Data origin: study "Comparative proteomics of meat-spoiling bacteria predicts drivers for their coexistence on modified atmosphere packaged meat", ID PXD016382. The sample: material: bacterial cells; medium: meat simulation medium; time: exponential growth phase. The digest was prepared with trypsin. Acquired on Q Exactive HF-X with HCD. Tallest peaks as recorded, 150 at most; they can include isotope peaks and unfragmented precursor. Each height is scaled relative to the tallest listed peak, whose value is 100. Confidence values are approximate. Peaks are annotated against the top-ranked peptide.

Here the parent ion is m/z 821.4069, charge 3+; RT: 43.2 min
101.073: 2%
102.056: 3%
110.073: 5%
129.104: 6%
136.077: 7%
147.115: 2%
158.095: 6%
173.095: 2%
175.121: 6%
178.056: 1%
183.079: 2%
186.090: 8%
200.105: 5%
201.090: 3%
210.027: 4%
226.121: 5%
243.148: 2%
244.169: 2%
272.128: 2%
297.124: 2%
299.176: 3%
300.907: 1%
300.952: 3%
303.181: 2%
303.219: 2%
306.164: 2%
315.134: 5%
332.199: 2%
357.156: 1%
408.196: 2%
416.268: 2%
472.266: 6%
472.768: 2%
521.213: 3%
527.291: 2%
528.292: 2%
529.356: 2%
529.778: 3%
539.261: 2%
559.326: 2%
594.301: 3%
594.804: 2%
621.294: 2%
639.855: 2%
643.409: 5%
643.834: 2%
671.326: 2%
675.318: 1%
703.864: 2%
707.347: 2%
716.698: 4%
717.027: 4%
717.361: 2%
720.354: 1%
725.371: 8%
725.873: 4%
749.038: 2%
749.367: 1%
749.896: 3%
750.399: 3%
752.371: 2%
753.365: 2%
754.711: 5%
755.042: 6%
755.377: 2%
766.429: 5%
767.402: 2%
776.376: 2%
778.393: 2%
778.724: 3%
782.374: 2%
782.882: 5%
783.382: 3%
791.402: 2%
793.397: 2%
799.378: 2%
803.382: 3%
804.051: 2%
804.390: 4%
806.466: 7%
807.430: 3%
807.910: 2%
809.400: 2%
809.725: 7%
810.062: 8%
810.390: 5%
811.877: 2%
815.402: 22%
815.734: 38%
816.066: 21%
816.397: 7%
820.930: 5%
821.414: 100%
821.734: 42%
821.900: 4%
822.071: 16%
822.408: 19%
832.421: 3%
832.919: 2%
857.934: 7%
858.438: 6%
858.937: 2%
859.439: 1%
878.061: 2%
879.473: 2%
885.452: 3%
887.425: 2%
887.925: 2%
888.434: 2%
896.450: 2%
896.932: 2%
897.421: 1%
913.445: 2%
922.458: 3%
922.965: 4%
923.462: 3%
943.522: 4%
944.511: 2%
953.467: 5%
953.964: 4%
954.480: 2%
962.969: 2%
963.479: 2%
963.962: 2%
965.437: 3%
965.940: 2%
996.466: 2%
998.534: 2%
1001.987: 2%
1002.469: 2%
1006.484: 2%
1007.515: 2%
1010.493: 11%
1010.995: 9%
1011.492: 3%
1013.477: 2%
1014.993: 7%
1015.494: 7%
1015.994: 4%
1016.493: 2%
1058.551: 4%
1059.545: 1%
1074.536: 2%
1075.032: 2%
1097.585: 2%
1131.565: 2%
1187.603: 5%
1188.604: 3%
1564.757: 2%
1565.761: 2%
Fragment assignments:
175.121  y1
303.181  y2
416.268  y3
529.356  y4
806.466  y6
943.522  y7
472.266  y7^2
1058.551  y8
529.778  y8^2
1187.603  y9
594.301  y9^2
643.834  y10^2
725.371  y11^2
1564.757  y12
782.882  y12^2
832.421  y13^2
896.450  y14^2
953.467  y15^2
1010.493  y16^2
1074.536  y17^2
716.698  y17^3
1131.565  y18^2
754.711  y18^3
778.393  y19^3
201.090  b2
315.134  b3
671.326  b6
799.378  b7
1013.477  b9
158.095  y1-NH3
1001.987  y16-NH3^2
183.079  b2-H2O
297.124  b3-H2O
539.261  b5-H2O
102.056  a1
173.095  a2
815.402  prec-H2O^3
815.734  prec-NH3^3
186.090  int. AN
243.148  int. NK
357.156  int. NNQ
101.073  imm. Q
110.073  imm. H
136.077  imm. Y
472.768  y7^2 isotope
594.804  y9^2 isotope
717.027  y17^3 isotope
717.361  y17^3 2nd isotope
725.873  y11^2 isotope
755.042  y18^3 isotope
755.377  y18^3 2nd isotope
778.724  y19^3 isotope
783.382  y12^2 isotope
816.066  prec-NH3^3 isotope
816.397  prec-NH3^3 2nd isotope
832.919  y13^2 isotope
953.964  y15^2 isotope
1010.995  y16^2 isotope
1011.492  y16^2 2nd isotope
1075.032  y17^2 isotope
1188.604  y9 isotope
1565.761  y12 isotope
Best candidate: EANKNNQVDYVEDHYNLIQR
Confidence: 0.99
Alternative assignments: none close
Calculated monoisotopic mass: 2461.1622 Da; Share of listed intensity explained: 42%; Bond coverage: 18 of 19; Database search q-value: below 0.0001; Observed mass: 2461.199 Da